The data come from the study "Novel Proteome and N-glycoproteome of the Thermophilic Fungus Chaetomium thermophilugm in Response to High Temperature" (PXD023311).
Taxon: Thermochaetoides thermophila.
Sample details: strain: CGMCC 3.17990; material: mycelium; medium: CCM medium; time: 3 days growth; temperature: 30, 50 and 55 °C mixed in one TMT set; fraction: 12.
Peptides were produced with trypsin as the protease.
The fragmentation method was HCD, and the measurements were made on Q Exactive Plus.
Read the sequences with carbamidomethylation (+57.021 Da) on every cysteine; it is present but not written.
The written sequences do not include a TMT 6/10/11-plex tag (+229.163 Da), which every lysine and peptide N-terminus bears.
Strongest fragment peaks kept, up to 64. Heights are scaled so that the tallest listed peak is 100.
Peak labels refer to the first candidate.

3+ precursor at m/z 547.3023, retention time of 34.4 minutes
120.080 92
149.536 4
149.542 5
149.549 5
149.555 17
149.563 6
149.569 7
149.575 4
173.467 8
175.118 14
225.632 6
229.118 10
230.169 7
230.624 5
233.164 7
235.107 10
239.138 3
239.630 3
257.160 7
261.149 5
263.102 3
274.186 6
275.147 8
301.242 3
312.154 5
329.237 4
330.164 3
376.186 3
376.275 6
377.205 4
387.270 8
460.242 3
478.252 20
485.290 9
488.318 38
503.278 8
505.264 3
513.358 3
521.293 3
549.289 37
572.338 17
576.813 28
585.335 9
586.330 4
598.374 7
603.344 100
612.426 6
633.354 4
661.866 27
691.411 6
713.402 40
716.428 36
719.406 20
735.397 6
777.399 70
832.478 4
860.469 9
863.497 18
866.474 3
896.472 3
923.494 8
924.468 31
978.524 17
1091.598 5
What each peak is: 120.080 -> Imm-F | 175.118 -> y1 | 229.118 -> LD internal | 230.169 -> tag ion | 235.107 -> DF-CO internal | 257.160 -> y2-NH3 | 263.102 -> DF internal | 274.186 -> y2 | 312.154 -> IDT-H2O internal | 330.164 -> IDT internal | 376.186 -> LDF internal | 377.205 -> b1 | 387.270 -> y3 | 460.242 -> b2-H2O | 478.252 -> b2 | 485.290 -> b3-CH4SO | 488.318 -> y4 | 521.293 -> a3 | 549.289 -> b3 | 585.335 -> y5-H2O | 598.374 -> b4-CH4SO | 603.344 -> y5 | 713.402 -> b5-CH4SO | 716.428 -> y6 | 777.399 -> b5 | 860.469 -> b6-CH4SO | 863.497 -> y7 | 896.472 -> a6 | 924.468 -> b6 | 978.524 -> y8 | 1091.598 -> y9
Peptide call: M(+15.99)TALDFIDTIVR
How sure: very high, 99%
Runners-up: none
Modified residues: oxidation on M1
Molecular formula: C70[13C]4H123N16[15N]O22S
Calculated monoisotopic mass: 1638.8854 Da
Precursor error: -0.2 ppm
Backbone bonds with an ion: 11 of 11
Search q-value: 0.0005
Species: Chaetomium thermophilum
Observed mass: 1638.885 Da
Order taken from the database: none